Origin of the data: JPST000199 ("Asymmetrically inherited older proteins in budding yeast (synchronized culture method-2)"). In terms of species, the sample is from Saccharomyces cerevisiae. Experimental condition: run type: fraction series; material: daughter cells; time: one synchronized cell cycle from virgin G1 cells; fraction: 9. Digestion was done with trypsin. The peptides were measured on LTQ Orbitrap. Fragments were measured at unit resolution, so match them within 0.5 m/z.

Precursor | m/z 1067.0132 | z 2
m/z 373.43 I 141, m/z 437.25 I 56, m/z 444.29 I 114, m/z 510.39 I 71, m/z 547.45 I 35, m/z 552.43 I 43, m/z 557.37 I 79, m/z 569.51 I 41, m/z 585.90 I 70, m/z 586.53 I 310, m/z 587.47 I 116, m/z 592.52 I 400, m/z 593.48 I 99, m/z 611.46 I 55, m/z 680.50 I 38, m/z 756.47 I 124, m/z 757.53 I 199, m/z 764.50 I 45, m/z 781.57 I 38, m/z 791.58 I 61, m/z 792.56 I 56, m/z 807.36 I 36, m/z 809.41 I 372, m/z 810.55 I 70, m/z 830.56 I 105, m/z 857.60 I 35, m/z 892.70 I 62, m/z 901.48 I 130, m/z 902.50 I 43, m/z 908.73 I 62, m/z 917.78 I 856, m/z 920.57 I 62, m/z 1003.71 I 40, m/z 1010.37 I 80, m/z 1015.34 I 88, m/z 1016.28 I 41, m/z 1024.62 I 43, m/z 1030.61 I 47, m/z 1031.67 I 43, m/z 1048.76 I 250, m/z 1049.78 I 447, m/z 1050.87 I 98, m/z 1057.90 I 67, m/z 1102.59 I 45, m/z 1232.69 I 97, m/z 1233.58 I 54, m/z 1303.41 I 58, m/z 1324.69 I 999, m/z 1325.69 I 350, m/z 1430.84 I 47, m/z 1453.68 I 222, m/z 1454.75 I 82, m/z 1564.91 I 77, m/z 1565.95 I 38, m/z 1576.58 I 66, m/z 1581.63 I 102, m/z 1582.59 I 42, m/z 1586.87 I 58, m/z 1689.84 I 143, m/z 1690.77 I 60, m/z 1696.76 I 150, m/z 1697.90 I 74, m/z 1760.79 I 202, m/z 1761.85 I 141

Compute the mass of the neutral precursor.
A neutral mass of 2132.012 Da follows from (m/z − 1.00728) × 2.

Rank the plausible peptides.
{"LWHDQEPYYAC[Carbamidomethyl]ILAPTR": "99%"}

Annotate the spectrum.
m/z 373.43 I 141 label y3, m/z 437.25 I 56 label b3, m/z 444.29 I 114 label y4, m/z 510.39 I 71 label ?, m/z 547.45 I 35 label ?, m/z 552.43 I 43 label b4, m/z 557.37 I 79 label y5, m/z 569.51 I 41 label ?, m/z 585.90 I 70 label ?, m/z 586.53 I 310 label ?, m/z 587.47 I 116 label ?, m/z 592.52 I 400 label ?, m/z 593.48 I 99 label ?, m/z 611.46 I 55 label ?, m/z 680.50 I 38 label b5, m/z 756.47 I 124 label ?, m/z 757.53 I 199 label ?, m/z 764.50 I 45 label ?, m/z 781.57 I 38 label a6, m/z 791.58 I 61 label ?, m/z 792.56 I 56 label ?, m/z 807.36 I 36 label ?, m/z 809.41 I 372 label b6, m/z 810.55 I 70 label b6 13C, m/z 830.56 I 105 label y7, m/z 857.60 I 35 label ?, m/z 892.70 I 62 label ?, m/z 901.48 I 130 label y8, m/z 902.50 I 43 label y8 13C, m/z 908.73 I 62 label ?, m/z 917.78 I 856 label y15^2, m/z 920.57 I 62 label ?, m/z 1003.71 I 40 label ?, m/z 1010.37 I 80 label ?, m/z 1015.34 I 88 label ?, m/z 1016.28 I 41 label ?, m/z 1024.62 I 43 label ?, m/z 1030.61 I 47 label ?, m/z 1031.67 I 43 label ?, m/z 1048.76 I 250 label ?, m/z 1049.78 I 447 label ?, m/z 1050.87 I 98 label ?, m/z 1057.90 I 67 label ?, m/z 1102.59 I 45 label ?, m/z 1232.69 I 97 label b9, m/z 1233.58 I 54 label b9 13C, m/z 1303.41 I 58 label b10, m/z 1324.69 I 999 label y11, m/z 1325.69 I 350 label y11 13C, m/z 1430.84 I 47 label ?, m/z 1453.68 I 222 label y12, m/z 1454.75 I 82 label y12 13C, m/z 1564.91 I 77 label y13-NH3, m/z 1565.95 I 38 label y13-NH3 13C, m/z 1576.58 I 66 label b12, m/z 1581.63 I 102 label y13, m/z 1582.59 I 42 label y13 13C, m/z 1586.87 I 58 label ?, m/z 1689.84 I 143 label b13, m/z 1690.77 I 60 label b13 13C, m/z 1696.76 I 150 label y14, m/z 1697.90 I 74 label y14 13C, m/z 1760.79 I 202 label b14, m/z 1761.85 I 141 label b14 13C

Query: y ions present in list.
y3, y4, y5, y7, y8, y11, y12, y13, y14 and y15.

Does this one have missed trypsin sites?
Zero.

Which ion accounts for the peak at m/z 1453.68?
Peak at m/z 1453.68, assigned y12: the last 12 residues (EPYYACILAPTR), charge 1+.